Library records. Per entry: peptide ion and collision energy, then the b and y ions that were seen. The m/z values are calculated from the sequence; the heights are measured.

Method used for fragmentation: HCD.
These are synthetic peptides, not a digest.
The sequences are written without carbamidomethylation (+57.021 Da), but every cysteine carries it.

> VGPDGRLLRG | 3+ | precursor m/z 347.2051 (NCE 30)
157.097 4 b2
232.140 1 y2
307.708 3 y5(2+)
336.219 58 y6(2+)
345.224 2 y3
393.733 20 y7(2+)
442.259 30 y8(2+)
458.309 5 y4
470.770 100 y9(2+)

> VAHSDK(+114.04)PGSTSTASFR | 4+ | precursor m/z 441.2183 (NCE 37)
171.113 5 b2
175.119 36 y1
205.113 2 y3(2+)
308.172 28 b3
322.187 25 y2
376.688 3 b6(2+)
395.204 9 b4
409.219 100 y3
425.214 3 b7(2+)
453.725 2 b8(2+)
480.257 75 y4
497.241 3 b9(2+)
510.231 21 b5
581.304 27 y5
591.281 3 b11(2+)
668.336 13 y6
677.323 2 b13(2+)
752.369 10 b6
856.416 2 y8
906.443 3 b8
913.437 2 y9

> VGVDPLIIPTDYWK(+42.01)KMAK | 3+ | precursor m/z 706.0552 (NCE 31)
147.113 5 y1
157.097 19 b2
218.150 2 y2
256.166 8 b3
349.190 4 y3
371.193 21 b4
477.285 5 y4
498.770 1 y7(2+)
556.284 2 y8(2+)
581.329 2 b6
647.391 5 y5
655.334 64 y10(2+)
694.413 6 b7
711.876 24 y11(2+)
768.418 11 y12(2+)
824.960 7 y13(2+)
833.470 5 y6
873.487 23 y14(2+)
931.000 4 y15(2+)
996.534 7 y7
1009.045 2 y17(2+)
1111.560 7 y8
1212.608 7 y9
1309.661 100 y10
1422.745 22 y11
1535.829 5 y12

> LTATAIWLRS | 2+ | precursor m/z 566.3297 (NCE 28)
215.139 71 b2
262.151 18 y2
286.176 6 b3
337.703 3 y5(2+)
373.221 1 y6(2+)
375.235 20 y3
387.224 13 b4
423.745 4 y7(2+)
458.261 17 b5
459.264 5 y8(2+)
509.788 2 y9(2+)
513.808 5 b9(2+)
561.314 77 y4
571.345 5 b6
674.398 66 y5
745.436 52 y6
757.424 2 b7
846.483 55 y7
917.520 100 y8
1018.568 24 y9

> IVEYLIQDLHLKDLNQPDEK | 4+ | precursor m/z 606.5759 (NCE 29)
147.113 11 y1
213.160 78 b2
276.155 35 y2
342.202 14 b3
483.928 2 y12(3+)
488.235 41 y4
505.266 10 b4
522.270 2 y13(3+)
543.775 7 y9(2+)
564.957 5 y14(3+)
600.317 11 y10(2+)
602.651 23 y15(3+)
616.294 4 y5
618.350 6 b5
640.346 16 y16(3+)
668.846 15 y11(2+)
694.700 16 y17(3+)
725.388 23 y12(2+)
730.337 9 y6
737.715 6 y18(3+)
770.737 4 y19(3+)
782.902 41 y13(2+)
843.421 10 y7
846.931 97 y14(2+)
903.473 100 y15(2+)
958.448 13 y8
960.015 64 y16(2+)
1041.547 23 y17(2+)
1086.543 8 y9
1106.068 3 y18(2+)
1199.627 6 y10
1336.686 2 y11

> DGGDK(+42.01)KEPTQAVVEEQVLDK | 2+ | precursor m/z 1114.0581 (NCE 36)
147.113 32 y1
173.056 5 b2
230.077 17 b3
262.140 72 y2
345.104 31 b4
375.224 51 y3
474.292 28 y4
515.210 61 b5
585.275 53 b11(2+)
602.351 9 y5
643.305 11 b6
731.393 23 y6
772.347 100 b7
860.436 29 y7
959.504 29 y8
1058.573 9 y9
1129.610 8 y10
1268.612 8 b12
1455.769 20 y13

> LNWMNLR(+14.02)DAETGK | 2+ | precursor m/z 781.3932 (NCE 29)
147.113 27 y1
204.134 52 y2
228.134 56 b2
305.182 99 y3
414.214 44 b3
505.262 39 y5
620.289 9 y6
667.830 100 y11(2+)
724.851 75 y12(2+)
772.381 95 b6
790.405 13 y7
1017.532 39 y9
1057.525 53 b8
1128.562 13 b9
1148.573 63 y10
1257.604 78 b10
1334.652 32 y11
1358.652 50 b11
1415.674 26 b12